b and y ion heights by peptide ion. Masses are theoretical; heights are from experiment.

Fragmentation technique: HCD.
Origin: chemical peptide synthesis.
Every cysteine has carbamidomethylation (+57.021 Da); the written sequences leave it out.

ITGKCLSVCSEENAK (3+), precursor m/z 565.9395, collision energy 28
(147.113, 4%) = y(1)
(215.139, 25%) = b(2)
(218.150, 3%) = y(2)
(332.193, 7%) = y(3)
(337.189, 2%) = b(6)++
(339.159, 3%) = y(6)++
(380.705, 8%) = b(7)++
(419.174, 30%) = y(7)++
(430.239, 3%) = b(8)++
(461.235, 12%) = y(4)
(468.708, 6%) = y(8)++
(510.254, 2%) = b(9)++
(512.224, 1%) = y(9)++
(560.286, 14%) = b(5)
(590.278, 14%) = y(5)
(648.782, 3%) = y(11)++
(673.370, 7%) = b(6)
(677.310, 64%) = y(6)
(712.829, 6%) = y(12)++
(741.340, 79%) = y(13)++
(760.402, 25%) = b(7)
(791.864, 100%) = y(14)++
(837.341, 83%) = y(7)
(859.471, 16%) = b(8)
(936.409, 17%) = y(8)
(1023.441, 13%) = y(9)
(1136.525, 5%) = y(10)
(1296.556, 6%) = y(11)

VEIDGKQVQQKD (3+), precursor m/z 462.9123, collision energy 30
(134.045, 17%) = y(1)
(229.118, 22%) = b(2)
(262.140, 16%) = y(2)
(390.198, 6%) = y(3)
(465.754, 61%) = y(8)++
(518.257, 9%) = y(4)
(523.267, 100%) = y(9)++
(579.809, 49%) = y(10)++
(617.325, 15%) = y(5)
(745.384, 11%) = y(6)

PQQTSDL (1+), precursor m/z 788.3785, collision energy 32
(132.102, 2%) = y(1)
(226.119, 100%) = b(2)
(247.129, 7%) = y(2)
(334.161, 4%) = y(3)
(354.177, 82%) = b(3)
(435.209, 4%) = y(4)
(455.225, 20%) = b(4)
(542.257, 7%) = b(5)
(563.267, 13%) = y(5)
(657.284, 26%) = b(6)
(691.326, 4%) = y(6)

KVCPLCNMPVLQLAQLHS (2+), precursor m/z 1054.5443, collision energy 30
(228.171, 8%) = b(2)
(243.109, 100%) = y(2)
(356.193, 34%) = y(3)
(388.201, 44%) = b(3)
(484.251, 21%) = y(4)
(555.289, 37%) = y(5)
(598.338, 14%) = b(5)
(600.290, 6%) = b(10)++
(656.832, 10%) = b(11)++
(668.373, 19%) = y(6)
(720.862, 26%) = b(12)++
(758.369, 11%) = b(6)
(777.404, 22%) = b(13)++
(796.431, 13%) = y(7)
(812.922, 15%) = b(14)++
(860.947, 16%) = y(15)++
(872.412, 9%) = b(7)
(876.952, 11%) = b(15)++
(909.515, 20%) = y(8)
(933.494, 19%) = b(16)++
(940.963, 45%) = y(16)++
(990.497, 5%) = y(17)++
(1002.023, 43%) = b(17)++
(1003.452, 36%) = b(8)
(1105.636, 64%) = y(10)
(1199.573, 17%) = b(10)
(1236.677, 11%) = y(11)
(1312.657, 16%) = b(11)
(1350.720, 8%) = y(12)
(1440.716, 8%) = b(12)

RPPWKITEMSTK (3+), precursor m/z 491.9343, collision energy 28
(147.113, 16%) = y(1)
(248.160, 7%) = y(2)
(254.161, 13%) = b(2)
(269.150, 2%) = b(4)++
(333.198, 8%) = b(5)++
(335.193, 7%) = y(3)
(348.665, 4%) = y(6)++
(351.214, 3%) = b(3)
(389.740, 44%) = b(6)++
(405.207, 10%) = y(7)++
(440.264, 6%) = b(7)++
(466.233, 17%) = y(4)
(469.255, 8%) = y(8)++
(504.785, 5%) = b(8)++
(537.293, 68%) = b(4)
(570.305, 3%) = b(9)++
(595.276, 22%) = y(5)
(610.821, 6%) = y(10)++
(613.821, 4%) = b(10)++
(659.347, 13%) = y(11)++
(664.345, 7%) = b(11)++
(665.388, 55%) = b(5)
(696.323, 100%) = y(6)
(778.472, 4%) = b(6)
(809.407, 46%) = y(7)
(937.502, 5%) = y(8)
(1008.562, 1%) = b(8)

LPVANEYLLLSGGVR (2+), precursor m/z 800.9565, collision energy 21
(175.119, 10%) = y(1)
(211.144, 28%) = b(2)
(274.187, 3%) = y(2)
(310.213, 26%) = b(3)
(331.209, 5%) = y(3)
(381.250, 26%) = b(4)
(388.230, 34%) = y(4)
(475.262, 64%) = y(5)
(495.293, 15%) = b(5)
(588.346, 44%) = y(6)
(624.335, 29%) = b(6)
(695.888, 6%) = y(13)++
(701.430, 42%) = y(7)
(744.414, 100%) = y(14)++
(787.398, 20%) = b(7)
(814.515, 41%) = y(8)
(900.483, 23%) = b(8)
(977.578, 44%) = y(9)
(1013.567, 25%) = b(9)
(1106.620, 19%) = y(10)
(1126.651, 22%) = b(10)
(1213.683, 4%) = b(11)
(1220.663, 39%) = y(11)
(1270.704, 2%) = b(12)
(1291.700, 40%) = y(12)
(1390.769, 16%) = y(13)
(1426.794, 4%) = b(14)